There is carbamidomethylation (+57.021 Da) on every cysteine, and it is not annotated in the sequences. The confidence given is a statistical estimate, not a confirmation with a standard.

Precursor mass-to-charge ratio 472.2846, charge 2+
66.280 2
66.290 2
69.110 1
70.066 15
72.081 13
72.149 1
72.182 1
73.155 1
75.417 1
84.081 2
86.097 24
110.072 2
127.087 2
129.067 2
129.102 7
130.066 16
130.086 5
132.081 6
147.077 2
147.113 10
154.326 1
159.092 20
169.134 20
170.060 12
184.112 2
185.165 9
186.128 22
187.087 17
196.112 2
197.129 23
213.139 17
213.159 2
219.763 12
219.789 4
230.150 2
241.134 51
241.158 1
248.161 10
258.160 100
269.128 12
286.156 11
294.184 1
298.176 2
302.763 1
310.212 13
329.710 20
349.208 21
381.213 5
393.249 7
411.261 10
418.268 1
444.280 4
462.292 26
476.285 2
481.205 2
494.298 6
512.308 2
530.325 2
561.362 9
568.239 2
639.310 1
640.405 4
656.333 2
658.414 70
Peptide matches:
1. WVPVLTTK: 99%
Formula: C46H74N10O11
Calculated monoisotopic mass: 942.5539 Da
Mass error: +0.8 ppm
Share of listed intensity explained: 66%
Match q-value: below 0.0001
Protein match: Bent, isoform F (bt, D1YSG0)
Residues: 3936-3943
Order not shown by the fragments: W1-V2
Fragment matches:
ion	m/z
a2	258.160
y6	658.414
y4	462.292
imm L/I	86.097
internal VP	197.129
y3	349.208
imm W	159.092
y6^2	329.710
internal VP-CO	169.134
imm P	70.066
imm V	72.081
internal PVL	310.212
b2	286.156
y1	147.113
internal PVLT	411.261
y2	248.161
y5	561.362
internal VL-CO	185.165
y1-H2O	129.102
y1-NH3	130.086
y4-H2O	444.280
y6-H2O	640.405
internal PVLTT	512.308
y2-H2O	230.150
imm K-NH3	84.081
internal VL	213.159

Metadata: Taxon: Drosophila melanogaster. The sample: material: flight muscle. The digestion used trypsin. MS/MS on Q Exactive HF, fragmentation by HCD.